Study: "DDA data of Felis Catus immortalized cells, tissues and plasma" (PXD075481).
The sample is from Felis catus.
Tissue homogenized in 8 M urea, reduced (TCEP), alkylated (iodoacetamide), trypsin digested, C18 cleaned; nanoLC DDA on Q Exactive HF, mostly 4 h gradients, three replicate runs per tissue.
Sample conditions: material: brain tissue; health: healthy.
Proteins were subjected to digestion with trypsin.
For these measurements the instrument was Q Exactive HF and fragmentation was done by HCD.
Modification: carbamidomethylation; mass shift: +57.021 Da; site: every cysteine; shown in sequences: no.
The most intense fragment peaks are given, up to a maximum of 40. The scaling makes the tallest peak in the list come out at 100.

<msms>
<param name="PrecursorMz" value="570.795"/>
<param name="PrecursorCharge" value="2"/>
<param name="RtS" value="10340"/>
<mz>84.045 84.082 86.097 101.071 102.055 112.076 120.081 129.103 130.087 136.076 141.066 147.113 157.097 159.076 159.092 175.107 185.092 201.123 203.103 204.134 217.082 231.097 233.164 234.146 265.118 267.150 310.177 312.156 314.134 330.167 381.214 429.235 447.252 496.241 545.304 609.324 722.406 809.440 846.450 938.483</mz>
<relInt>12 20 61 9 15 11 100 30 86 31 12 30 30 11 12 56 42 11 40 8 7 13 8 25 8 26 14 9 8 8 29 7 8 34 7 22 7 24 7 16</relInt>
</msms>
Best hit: TTESLIDFSK, 99%
Modifications: none; Formula: C50H81N11O19; Calculated mass: 1139.5710 Da; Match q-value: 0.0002; Species: Felis catus
Peak identities: immonium E-H2O = 84.045; immonium K-NH3 = 84.082; immonium L/I = 86.097; immonium E = 102.055; immonium F = 120.081; y1-H2O = 129.103; y1-NH3 = 130.087; y1 = 147.113; a2 = 175.107; b2-H2O = 185.092; internal SL = 201.123; b2 = 203.103; internal ES = 217.082; internal TE = 231.097; y2 = 234.146; internal ESL-H2O = 312.156; b3-H2O = 314.134; internal ESL = 330.167; y3 = 381.214; internal SLID = 429.235; y4 = 496.241; y5 = 609.324; y6 = 722.406; y7 = 809.440; y8 = 938.483